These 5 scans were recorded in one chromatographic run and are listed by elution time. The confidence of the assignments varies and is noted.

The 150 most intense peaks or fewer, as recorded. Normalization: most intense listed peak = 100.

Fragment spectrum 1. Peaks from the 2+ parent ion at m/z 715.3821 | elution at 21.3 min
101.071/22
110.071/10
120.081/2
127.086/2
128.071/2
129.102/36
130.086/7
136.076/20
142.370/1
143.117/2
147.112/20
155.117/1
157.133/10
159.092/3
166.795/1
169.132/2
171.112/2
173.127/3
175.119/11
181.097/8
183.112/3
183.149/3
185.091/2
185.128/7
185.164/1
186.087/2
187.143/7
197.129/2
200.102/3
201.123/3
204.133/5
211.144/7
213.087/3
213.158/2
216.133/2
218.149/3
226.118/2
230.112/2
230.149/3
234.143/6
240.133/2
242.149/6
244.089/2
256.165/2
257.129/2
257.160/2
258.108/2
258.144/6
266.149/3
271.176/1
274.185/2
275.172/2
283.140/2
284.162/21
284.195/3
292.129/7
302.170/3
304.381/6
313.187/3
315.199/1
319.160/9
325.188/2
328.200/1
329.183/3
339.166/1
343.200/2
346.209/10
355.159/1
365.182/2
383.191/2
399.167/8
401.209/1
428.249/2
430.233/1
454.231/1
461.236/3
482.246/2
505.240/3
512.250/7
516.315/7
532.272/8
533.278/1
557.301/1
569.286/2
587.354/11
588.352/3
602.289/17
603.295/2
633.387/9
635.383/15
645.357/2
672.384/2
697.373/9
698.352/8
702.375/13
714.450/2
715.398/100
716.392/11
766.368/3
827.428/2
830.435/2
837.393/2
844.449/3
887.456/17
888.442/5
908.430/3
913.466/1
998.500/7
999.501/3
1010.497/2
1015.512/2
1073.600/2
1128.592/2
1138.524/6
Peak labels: 147.112 = y1 +K, 218.149 = y2 +A, 346.209 = y3 +Q, 516.315 = y5 +GL, 587.354 = y6 +A, 702.375 = y7 +N[Deamidated], 830.435 = y8 +Q, 887.456 = y9 +G, 1015.512 = y10 +Q, 1128.592 = y11 +L, 201.123 = b2 +IS, 302.170 = b3 +T, 129.102 = y1-H2O, 130.086 = y1-NH3, 329.183 = y3-NH3, 998.500 = y10-NH3, 183.112 = b2-H2O, 284.162 = b3-H2O, 173.127 = a2, 242.149 = internal AGL, 313.187 = internal LQA, 325.188 = internal TLQ-H2O, 343.200 = internal TLQ, 101.071 = imm(Q), 999.501 = y10-NH3+i
Peptide call: ISTLQGQN[Deamidated]AGLQAK, probability 98%
Elemental formula: C60H104N18O22; Calculated mass: 1428.7573 Da; Precursor error: -5.3 ppm; Share of listed intensity explained: 32%; Backbone bonds with an ion: 11 of 13; From protein: Uncharacterized protein (PCOR1329_LOCUS23340, A0ABN9RVA1); Residues the ladder does not order: I1-S2, G10-L11

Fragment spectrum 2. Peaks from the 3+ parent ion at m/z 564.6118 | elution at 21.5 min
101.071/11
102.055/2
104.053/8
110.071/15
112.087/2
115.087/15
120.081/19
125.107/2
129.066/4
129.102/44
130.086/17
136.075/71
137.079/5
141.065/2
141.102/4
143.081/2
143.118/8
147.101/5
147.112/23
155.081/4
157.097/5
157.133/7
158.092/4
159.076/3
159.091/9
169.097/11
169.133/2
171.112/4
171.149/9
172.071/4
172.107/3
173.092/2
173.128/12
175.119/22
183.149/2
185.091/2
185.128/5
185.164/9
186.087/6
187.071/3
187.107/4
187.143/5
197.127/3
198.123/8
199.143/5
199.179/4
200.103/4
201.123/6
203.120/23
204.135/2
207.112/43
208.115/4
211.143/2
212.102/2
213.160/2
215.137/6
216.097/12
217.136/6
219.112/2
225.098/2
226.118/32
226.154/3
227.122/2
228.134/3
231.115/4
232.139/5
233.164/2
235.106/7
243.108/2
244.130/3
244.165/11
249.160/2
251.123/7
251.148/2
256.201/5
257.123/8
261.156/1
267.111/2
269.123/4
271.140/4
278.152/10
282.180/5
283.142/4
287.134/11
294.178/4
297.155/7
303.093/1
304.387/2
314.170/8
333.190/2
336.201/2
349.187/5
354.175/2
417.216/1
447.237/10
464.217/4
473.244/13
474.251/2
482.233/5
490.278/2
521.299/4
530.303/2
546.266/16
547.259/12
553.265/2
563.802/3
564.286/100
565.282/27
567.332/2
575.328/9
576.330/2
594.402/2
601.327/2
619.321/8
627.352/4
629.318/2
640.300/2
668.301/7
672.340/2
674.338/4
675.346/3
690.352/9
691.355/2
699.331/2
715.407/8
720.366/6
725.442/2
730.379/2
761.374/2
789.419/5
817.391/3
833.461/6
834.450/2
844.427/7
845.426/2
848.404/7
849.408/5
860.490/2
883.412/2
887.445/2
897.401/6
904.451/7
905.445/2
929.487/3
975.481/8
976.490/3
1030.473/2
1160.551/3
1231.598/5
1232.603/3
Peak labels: 147.112 = y1 +K, 333.190 = y2 +W, 447.237 = y4 +GG, 575.328 = y5 +K, 690.352 = y6 +D, 789.419 = y7 +V, 904.451 = y8 +D, 975.481 = y9 +A, 1160.551 = y11 +GQ, 1231.598 = y12 +A, 235.106 = b2 +AY, 129.102 = y1-H2O, 130.086 = y1-NH3, 672.340 = y6-H2O, 207.112 = a2, 257.123 = internal QAG, 297.155 = internal PQA, 354.175 = internal PQAG, 482.233 = internal PQAGQ, 553.265 = internal PQAGQA, 101.071 = imm(Q), 136.075 = imm(Y), 159.091 = imm(W), 137.079 = imm(Y)+i, 208.115 = a2+i, 576.330 = y5+i, 691.355 = y6+i, 976.490 = y9+i, 1232.603 = y12+i
Peptide call: AYPQAGQADVDKGGWK with an M+1 precursor, probability 99%
Elemental formula: C75H111N21O24; Calculated mass: 1689.8111 Da; Share of listed intensity explained: 31%; Backbone bonds with an ion: 11 of 15; From protein: DUF1499 domain-containing protein (PCOR1329_LOCUS493, A0ABN9PBQ2); Residues the ladder does not order: A1-Y2, P3-Q4, G6-Q7

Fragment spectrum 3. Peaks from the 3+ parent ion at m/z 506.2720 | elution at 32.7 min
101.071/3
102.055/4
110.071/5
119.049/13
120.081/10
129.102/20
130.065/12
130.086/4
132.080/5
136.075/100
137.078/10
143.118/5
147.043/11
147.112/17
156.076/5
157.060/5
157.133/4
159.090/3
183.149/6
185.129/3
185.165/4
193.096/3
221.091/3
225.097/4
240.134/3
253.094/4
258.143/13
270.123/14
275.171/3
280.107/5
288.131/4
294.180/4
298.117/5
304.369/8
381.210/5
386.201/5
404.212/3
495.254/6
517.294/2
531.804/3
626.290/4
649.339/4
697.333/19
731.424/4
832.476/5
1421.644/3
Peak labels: 147.112 = y1 +K, 275.171 = y2 +Q, 404.212 = y3 +E, 517.294 = y4 +I, 731.424 = y6 +TL, 832.476 = y7 +T, 221.091 = b2 +YG, 129.102 = y1-H2O, 130.086 = y1-NH3, 258.143 = y2-NH3, 386.201 = y3-H2O, 193.096 = a2, 225.097 = internal N[Deamidated]H-CO, 253.094 = internal N[Deamidated]H, 101.071 = imm(Q), 102.055 = imm(E), 110.071 = imm(H), 136.075 = imm(Y), 137.078 = imm(Y)+i
Peptide call: YGLN[Deamidated]HVTTLIEQK, probability 85% or another sequence or form, probability 15%
Elemental formula: C68H109N17O22; Calculated mass: 1515.7933 Da; Precursor error: +0.6 ppm; Share of listed intensity explained: 55%; Backbone bonds with an ion: 7 of 12; From protein: 60S ribosomal protein L7a (PCOR1329_LOCUS79652, A0ABN9XV50); Residues the ladder does not order: Y1-G2, L3-V6, T8-L9

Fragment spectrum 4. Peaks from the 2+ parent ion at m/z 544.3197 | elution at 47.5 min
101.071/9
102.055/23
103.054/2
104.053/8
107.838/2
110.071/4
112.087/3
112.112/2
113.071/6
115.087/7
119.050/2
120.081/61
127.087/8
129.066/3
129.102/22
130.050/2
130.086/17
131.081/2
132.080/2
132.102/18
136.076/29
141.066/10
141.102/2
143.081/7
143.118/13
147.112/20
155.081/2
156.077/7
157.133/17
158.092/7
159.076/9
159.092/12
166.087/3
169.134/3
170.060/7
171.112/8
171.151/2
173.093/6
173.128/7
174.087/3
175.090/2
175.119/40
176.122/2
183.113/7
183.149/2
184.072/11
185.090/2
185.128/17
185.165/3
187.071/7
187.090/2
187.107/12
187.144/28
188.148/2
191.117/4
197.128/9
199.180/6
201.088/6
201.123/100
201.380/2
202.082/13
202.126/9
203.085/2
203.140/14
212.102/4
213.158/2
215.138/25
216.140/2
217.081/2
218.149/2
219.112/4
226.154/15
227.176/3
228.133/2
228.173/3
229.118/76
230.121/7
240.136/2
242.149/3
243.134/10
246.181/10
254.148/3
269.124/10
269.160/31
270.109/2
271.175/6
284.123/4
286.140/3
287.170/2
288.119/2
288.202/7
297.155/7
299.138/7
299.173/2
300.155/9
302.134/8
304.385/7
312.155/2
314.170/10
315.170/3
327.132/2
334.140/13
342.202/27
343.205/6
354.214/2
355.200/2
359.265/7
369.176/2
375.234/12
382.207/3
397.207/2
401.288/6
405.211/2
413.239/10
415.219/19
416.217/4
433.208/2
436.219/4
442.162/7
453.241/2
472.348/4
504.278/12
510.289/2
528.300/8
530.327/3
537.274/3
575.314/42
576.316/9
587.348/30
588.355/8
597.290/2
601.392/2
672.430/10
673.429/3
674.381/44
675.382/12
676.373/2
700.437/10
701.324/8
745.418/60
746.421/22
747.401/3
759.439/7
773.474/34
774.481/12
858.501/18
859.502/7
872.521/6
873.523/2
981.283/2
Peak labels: 147.112 = y1 +K, 246.181 = y2 +V, 359.265 = y3 +I, 472.348 = y4 +L, 601.392 = y5 +E, 672.430 = y6 +A, 773.474 = y7 +T, 202.082 = b2 +[Carbamyl]-GT, 315.170 = b3 +I, 416.217 = b4 +T, 129.102 = y1-H2O, 130.086 = y1-NH3, 228.173 = y2-H2O, 184.072 = b2-H2O, 297.155 = b3-H2O, 174.087 = a2, 287.170 = a3, 102.055 = imm(E), 203.085 = b2+i, 673.429 = y6+i, 774.481 = y7+i
Peptide call: [Carbamyl]-GTITAELIVK, probability 35% or another sequence or form, probability 65%

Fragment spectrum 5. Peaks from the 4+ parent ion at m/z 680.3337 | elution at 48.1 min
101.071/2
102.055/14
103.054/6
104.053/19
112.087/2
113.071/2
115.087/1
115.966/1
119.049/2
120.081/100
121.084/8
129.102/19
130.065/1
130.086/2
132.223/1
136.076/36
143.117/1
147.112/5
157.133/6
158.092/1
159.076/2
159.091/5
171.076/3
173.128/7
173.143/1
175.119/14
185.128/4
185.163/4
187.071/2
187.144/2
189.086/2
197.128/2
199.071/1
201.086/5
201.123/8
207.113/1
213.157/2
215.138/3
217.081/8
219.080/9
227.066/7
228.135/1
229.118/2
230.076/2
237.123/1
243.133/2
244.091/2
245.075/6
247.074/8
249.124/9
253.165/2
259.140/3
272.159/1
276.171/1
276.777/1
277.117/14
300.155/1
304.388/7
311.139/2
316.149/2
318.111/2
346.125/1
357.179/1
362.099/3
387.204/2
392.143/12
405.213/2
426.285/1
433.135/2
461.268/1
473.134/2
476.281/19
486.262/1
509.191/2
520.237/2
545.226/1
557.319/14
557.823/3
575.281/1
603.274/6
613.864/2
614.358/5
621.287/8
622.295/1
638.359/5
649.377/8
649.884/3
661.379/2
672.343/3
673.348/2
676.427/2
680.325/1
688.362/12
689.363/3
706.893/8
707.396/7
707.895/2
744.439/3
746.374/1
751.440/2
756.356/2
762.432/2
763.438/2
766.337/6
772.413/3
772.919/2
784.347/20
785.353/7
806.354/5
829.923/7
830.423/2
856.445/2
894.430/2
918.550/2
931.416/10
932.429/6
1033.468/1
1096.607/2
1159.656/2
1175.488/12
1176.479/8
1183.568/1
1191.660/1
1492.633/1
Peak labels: nothing assigned
Peptide call: unassigned

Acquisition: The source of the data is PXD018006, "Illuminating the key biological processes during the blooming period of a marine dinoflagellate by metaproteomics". Sampled organism(s): Prorocentrum donghaiense. The sample: material: cells (field phytoplankton); setting: coastal sea, dinoflagellate bloom area; extract: tryptic peptides, high-pH reversed-phase fraction. Peptides were produced with trypsin as the protease. Acquired on Q Exactive HF with HCD.